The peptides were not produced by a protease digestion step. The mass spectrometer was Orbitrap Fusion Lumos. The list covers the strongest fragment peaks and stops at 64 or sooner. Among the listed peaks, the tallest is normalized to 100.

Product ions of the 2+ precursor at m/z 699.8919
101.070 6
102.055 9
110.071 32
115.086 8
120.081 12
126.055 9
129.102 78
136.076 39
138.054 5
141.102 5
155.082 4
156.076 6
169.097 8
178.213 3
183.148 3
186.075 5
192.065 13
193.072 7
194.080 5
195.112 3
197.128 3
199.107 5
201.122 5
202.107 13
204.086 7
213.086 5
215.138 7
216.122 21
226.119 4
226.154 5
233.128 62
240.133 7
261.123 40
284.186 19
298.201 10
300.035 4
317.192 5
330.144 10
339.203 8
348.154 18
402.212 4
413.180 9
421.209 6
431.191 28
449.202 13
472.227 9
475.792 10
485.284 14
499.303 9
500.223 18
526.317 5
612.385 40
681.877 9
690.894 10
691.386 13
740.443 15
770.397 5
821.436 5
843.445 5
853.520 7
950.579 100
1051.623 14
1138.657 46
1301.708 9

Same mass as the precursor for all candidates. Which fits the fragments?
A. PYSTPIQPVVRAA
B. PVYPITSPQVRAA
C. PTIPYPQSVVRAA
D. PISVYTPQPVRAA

Candidate A: PYSTPIQPVVRAA.

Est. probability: 99%
Peak annotations: 950.579 = y9, 233.128 = a2, 1138.657 = y11, 261.123 = b2, 612.385 = y6, 136.076 = imm. Y, 431.191 = b4-H2O, 348.154 = b3, 740.443 = y7, 1051.623 = y10, 449.202 = b4, 475.792 = y9^2+, 330.144 = b3-H2O, 1301.708 = y12, 339.203 = internal-PIQ, 853.520 = y8, 421.209 = a4, 101.070 = imm. Q, 526.317 = y10^2+, 317.192 = y3, 199.107 = internal-TP, 226.119 = internal-QP, 197.128 = internal-PV